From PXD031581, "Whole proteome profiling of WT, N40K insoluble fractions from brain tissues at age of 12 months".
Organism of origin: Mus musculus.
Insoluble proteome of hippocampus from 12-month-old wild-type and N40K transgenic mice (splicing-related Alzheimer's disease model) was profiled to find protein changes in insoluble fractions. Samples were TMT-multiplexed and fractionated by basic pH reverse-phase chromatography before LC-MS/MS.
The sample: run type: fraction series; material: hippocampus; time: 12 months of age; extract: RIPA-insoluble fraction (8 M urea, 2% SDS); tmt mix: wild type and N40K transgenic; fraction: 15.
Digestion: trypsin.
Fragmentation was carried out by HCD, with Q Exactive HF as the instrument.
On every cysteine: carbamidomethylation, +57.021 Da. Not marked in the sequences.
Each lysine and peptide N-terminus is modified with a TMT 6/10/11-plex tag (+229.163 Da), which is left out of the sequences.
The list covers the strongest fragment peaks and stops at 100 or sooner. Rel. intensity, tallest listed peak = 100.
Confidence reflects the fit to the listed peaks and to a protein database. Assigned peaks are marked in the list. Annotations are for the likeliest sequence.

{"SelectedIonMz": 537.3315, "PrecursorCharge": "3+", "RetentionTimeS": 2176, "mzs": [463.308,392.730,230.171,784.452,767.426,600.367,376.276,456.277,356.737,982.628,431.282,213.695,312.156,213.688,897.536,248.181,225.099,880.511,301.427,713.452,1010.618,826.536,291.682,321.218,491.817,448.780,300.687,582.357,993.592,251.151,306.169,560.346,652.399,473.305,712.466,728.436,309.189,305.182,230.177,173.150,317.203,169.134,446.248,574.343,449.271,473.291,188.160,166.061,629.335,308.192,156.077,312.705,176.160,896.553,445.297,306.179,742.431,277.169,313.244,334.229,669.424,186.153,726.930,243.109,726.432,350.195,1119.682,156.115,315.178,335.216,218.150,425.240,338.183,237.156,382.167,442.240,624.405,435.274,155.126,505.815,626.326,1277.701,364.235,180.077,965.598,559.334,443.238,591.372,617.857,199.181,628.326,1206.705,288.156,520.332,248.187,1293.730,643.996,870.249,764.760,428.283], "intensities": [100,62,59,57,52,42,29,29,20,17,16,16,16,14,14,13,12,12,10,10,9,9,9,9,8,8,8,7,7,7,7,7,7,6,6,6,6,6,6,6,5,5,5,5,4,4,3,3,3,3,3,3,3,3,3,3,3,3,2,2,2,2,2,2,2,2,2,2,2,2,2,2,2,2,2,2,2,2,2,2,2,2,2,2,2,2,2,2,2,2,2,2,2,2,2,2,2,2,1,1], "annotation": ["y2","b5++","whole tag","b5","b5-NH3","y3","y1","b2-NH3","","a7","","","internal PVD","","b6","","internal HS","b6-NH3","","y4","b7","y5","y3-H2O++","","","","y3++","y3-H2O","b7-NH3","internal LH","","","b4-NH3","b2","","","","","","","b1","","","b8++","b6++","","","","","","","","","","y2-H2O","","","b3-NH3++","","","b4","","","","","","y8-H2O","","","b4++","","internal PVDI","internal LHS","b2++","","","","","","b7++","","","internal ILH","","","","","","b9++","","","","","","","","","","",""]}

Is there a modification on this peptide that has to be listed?
None.

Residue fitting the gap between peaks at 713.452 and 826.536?
A difference of 113.084 is observed; it matches leucine or isoleucine (L/I), residue mass 113.084.

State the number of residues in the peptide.
10 residues in total.

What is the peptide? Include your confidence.
SRPVDILHSK
Estimated probability: 0.99

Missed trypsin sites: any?
The peptide contains none.

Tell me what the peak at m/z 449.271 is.
The peak at m/z 449.271 is the ion b6++, which here means the first 6 residues (SRPVDI), charge 2+.

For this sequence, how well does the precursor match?
The calculated m/z comes out at 537.3312, for an error of +0.6 ppm.